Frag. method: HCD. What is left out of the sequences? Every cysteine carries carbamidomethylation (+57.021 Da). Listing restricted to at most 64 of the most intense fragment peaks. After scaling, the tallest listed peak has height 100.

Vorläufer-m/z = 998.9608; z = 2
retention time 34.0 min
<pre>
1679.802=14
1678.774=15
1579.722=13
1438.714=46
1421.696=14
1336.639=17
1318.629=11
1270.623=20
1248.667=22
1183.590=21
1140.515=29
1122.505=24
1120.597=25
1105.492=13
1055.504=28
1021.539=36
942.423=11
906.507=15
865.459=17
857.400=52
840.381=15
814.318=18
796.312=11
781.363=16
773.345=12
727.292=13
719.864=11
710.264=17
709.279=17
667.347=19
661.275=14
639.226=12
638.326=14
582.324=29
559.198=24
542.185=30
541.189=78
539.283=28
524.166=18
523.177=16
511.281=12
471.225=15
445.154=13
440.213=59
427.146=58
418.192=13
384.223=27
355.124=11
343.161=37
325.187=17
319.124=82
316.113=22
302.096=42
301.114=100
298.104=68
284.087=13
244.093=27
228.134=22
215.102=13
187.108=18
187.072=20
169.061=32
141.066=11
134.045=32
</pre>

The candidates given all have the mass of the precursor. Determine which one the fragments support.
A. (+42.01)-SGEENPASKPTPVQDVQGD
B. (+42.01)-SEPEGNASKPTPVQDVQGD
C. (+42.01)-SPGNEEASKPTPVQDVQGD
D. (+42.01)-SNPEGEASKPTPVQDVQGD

Which one? A, (+42.01)-SGEENPASKPTPVQDVQGD.

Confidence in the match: 99%
Interpreted peaks: {"134.045": "y1", "169.061": "b2-H2O", "187.072": "b2", "187.108": "internal DV-CO", "215.102": "internal DV", "228.134": "internal VQ", "244.093": "internal EN", "298.104": "b3-H2O", "301.114": "y3-H2O", "302.096": "y3-NH3", "316.113": "b3", "319.124": "y3", "325.187": "internal PVQ", "343.161": "internal VQD", "384.223": "internal PASK", "418.192": "y4", "427.146": "b4-H2O", "440.213": "internal PVQD", "445.154": "b4", "539.283": "internal PVQDV", "541.189": "b5-H2O", "559.198": "b5", "582.324": "internal PASKPT", "639.226": "b6-NH3", "661.275": "y6", "709.279": "b7-H2O", "710.264": "b7-NH3", "719.864": "y14++", "727.292": "b7", "781.363": "b15-H2O++", "796.312": "b8-H2O", "814.318": "b8", "840.381": "y8-NH3", "857.400": "y8", "942.423": "b9", "1055.504": "y10", "1122.505": "b11-H2O", "1140.515": "b11", "1183.590": "y11", "1270.623": "y12", "1318.629": "b13-H2O", "1336.639": "b13", "1421.696": "y14-NH3", "1438.714": "y14", "1579.722": "b15", "1678.774": "b16"}